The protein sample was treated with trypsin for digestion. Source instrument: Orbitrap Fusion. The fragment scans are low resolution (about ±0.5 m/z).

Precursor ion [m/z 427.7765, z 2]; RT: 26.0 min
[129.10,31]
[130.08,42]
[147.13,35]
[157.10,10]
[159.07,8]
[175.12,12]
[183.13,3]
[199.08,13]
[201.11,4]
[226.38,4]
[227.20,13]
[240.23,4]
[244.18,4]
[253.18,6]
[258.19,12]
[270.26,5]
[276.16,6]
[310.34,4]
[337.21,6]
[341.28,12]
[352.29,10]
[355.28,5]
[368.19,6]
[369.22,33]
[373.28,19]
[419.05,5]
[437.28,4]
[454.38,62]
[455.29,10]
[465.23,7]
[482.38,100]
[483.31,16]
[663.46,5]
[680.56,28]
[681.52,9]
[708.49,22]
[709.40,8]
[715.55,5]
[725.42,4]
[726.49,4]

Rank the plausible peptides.
RLVIPEK
Confidence: 99%

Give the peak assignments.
{"y1": 147.13, "y2": 276.16, "y3": 373.28, "b2": 270.26, "b3": 369.22, "b4": 482.38, "b6": 708.49, "y1-NH3": 130.08, "y2-H2O": 258.19, "b2-NH3": 253.18, "b3-NH3": 352.29, "a1": 129.10, "a3": 341.28, "b4 isotope": 483.31, "b6 isotope": 709.40}